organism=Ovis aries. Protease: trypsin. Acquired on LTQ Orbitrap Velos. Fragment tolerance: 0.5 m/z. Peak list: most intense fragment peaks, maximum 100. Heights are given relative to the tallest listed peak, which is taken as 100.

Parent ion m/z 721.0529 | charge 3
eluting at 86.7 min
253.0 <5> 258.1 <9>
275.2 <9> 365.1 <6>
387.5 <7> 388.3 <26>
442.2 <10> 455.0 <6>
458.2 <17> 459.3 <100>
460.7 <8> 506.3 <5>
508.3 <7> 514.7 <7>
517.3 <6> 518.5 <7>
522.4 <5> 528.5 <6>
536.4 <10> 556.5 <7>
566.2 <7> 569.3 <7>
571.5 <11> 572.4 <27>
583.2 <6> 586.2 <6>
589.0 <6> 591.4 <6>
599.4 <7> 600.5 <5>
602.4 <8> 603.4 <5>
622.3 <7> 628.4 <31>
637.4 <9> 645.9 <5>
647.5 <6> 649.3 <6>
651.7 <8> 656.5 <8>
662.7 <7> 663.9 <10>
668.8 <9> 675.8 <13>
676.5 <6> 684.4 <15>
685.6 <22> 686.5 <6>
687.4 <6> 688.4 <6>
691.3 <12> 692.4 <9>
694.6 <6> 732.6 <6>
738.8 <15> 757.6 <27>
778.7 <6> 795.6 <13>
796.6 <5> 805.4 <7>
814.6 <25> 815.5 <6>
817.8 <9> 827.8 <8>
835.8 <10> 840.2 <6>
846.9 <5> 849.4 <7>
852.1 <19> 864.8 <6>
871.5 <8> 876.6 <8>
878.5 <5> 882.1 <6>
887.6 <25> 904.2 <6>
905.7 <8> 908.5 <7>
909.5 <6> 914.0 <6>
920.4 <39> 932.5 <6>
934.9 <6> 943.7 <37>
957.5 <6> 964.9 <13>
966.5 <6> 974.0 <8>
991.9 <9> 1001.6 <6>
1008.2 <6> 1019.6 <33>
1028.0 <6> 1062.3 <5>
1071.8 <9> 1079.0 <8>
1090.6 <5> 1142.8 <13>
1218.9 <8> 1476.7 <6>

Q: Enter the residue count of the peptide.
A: Its length is 19 residues.

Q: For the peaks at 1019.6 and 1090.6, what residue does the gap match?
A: The match is alanine (A): gap 71.0, residue mass 71.0.

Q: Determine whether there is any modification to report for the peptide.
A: No.

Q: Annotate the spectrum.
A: y2-NH3 or b5 2+ (258.1) | y2 (275.2) | y3 (388.3) | y4-NH3 (442.2) | b4 (458.2) | y4 (459.3) | y9 2+ (536.4) | y5 (572.4) | b6 (628.4) | y6 (685.6) | y6 M+1 (686.5) | b13 2+ (738.8) | b7 (757.6) | b14 2+ (795.6) | y7 (814.6) | y7 M+1 (815.5) | b15 2+ (852.1) | b16 2+ (887.6) | b8 (920.4) | y8 (943.7) | b9-H2O (1001.6) | b18 2+ (1008.2) | b9 (1019.6) | y9 (1071.8) | b10 (1090.6) | y10 (1142.8) | b13 (1476.7)

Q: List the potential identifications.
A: ITDQGLEYVAQEELLALQK
Confidence: 99%

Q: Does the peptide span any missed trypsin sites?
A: None.

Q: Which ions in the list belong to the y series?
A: y2, y3, y4, y5, y6, y7, y8, y9 and y10.